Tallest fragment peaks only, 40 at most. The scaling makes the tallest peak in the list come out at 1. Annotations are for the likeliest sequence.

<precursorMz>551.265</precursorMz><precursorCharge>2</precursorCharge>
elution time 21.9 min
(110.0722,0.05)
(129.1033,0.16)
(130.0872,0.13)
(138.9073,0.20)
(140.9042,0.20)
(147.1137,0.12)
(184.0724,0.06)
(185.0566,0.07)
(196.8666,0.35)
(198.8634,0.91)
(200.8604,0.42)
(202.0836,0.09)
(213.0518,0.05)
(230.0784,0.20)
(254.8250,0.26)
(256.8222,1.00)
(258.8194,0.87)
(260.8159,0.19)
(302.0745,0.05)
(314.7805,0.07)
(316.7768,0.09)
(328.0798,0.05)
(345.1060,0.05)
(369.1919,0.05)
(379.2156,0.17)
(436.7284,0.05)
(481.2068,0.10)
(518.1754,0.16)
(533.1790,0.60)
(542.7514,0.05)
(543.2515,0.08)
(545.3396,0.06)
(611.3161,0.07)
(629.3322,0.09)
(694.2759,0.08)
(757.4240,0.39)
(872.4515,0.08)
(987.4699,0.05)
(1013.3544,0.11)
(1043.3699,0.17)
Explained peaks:
| m/z | ion |
|---|---|
| 147.1137 | y1 +K |
| 545.3396 | y4 +RLE |
| 757.4240 | y6 +PD |
| 379.2156 | y6 2+ |
| 872.4515 | y7 +D |
| 436.7284 | y7 2+ |
| 987.4699 | y8 +D |
| 230.0784 | b2 +ND |
| 345.1060 | b3 +D |
| 129.1033 | y1-H2O |
| 130.0872 | y1-NH3 |
| 213.0518 | b2-NH3 |
| 328.0798 | b3-NH3 |
| 202.0836 | a2 |
| 542.7514 | precursor-NH3 2+ |
Suggested sequence: NDDPDRLEK - very high, 99%
Mods: none
Chemical formula: C44H72N14O19
Backbone bonds with an ion: 5 of 8
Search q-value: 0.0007
Protein: Nuc2p (NUC2, Q5AH07)
Position in protein: 79-87
Residues whose order the peaks leave open: P4-D5, R6-E8

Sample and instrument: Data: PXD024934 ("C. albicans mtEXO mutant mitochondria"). The sample analysed here came from Candida albicans. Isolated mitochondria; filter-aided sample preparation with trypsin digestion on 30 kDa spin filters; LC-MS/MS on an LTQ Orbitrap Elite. Experimental condition: material: isolated mitochondria; extract: FASP trypsin digest. Proteins were proteolysed with trypsin. Fragmentation by HCD; spectra measured on LTQ Orbitrap Elite.